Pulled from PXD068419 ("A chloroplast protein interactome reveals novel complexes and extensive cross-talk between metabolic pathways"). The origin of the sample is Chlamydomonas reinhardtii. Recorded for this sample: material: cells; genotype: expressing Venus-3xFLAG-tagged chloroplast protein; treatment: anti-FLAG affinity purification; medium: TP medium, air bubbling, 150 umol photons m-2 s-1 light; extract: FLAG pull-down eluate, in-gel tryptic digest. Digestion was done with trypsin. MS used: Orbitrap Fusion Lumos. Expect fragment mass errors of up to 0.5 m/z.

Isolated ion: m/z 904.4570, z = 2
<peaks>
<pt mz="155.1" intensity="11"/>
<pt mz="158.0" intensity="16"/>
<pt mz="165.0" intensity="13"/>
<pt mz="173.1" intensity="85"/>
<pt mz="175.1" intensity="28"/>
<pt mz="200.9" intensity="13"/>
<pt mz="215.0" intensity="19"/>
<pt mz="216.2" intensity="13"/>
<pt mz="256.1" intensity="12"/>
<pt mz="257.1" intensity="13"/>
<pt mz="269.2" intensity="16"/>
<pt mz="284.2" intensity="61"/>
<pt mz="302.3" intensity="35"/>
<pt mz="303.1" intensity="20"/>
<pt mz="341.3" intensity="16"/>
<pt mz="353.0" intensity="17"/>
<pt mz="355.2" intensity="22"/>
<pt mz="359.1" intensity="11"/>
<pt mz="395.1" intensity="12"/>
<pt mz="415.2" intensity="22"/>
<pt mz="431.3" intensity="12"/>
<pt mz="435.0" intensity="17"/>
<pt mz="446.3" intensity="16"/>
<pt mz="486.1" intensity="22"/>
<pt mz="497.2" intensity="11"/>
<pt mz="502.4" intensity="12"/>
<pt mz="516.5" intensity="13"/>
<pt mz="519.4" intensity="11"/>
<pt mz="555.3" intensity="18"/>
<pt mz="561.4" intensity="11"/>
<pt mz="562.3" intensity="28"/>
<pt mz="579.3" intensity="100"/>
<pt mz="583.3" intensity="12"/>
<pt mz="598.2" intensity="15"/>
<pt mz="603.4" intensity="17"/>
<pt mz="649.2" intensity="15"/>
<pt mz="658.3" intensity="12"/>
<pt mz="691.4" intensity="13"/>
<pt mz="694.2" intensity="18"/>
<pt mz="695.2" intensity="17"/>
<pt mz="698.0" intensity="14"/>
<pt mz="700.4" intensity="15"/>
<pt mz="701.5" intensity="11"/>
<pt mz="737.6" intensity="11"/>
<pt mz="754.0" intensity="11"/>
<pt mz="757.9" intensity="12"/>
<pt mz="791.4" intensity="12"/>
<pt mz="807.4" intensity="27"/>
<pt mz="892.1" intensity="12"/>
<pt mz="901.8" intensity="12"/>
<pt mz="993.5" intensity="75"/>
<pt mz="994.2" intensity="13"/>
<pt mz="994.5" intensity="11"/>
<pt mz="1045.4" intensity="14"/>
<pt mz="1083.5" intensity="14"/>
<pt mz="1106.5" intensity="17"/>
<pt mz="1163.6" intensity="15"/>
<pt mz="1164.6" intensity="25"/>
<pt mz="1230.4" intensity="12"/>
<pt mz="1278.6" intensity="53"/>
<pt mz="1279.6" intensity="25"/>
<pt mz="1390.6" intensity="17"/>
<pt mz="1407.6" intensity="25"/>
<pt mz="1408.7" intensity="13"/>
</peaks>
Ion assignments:
* 175.1 = y1 +R
* 579.3 = y4 +QFE
* 694.2 = y5 +D
* 807.4 = y6 +I
* 993.5 = y8 +SV
* 497.2 = y8 2+
* 1106.5 = y9 +I
* 1163.6 = y10 +G
* 1278.6 = y11 +D
* 1407.6 = y12 +E
* 754.0 = y13 2+ +V
* 200.9 = b2 +SL
* 302.3 = b3 +T
* 158.0 = y1-NH3
* 1390.6 = y12-NH3
* 284.2 = b3-H2O
* 173.1 = a2
* 502.4 = a5
* 1279.6 = y11 iso1
* 1408.7 = y12 iso1
Best candidate: SLTVEDGISVIDQFER (prob. 0.99)
PTMs: none
Molecular formula: C78H126N20O29
Precursor error: -0.3 ppm
Intensity explained: 50%
Bond coverage: 11 of 15
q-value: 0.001
Protein match: Heterogeneous nuclear ribonucleoprotein Q acidic domain-containing protein (CHLRE_10g437450v5, A0A2K3DAA3)
Location: 22-37
Species: Chlamydomonas reinhardtii
Observed mass: 1806.899 Da
Order not shown by the fragments: S1-L2, S9-V10, Q13-E15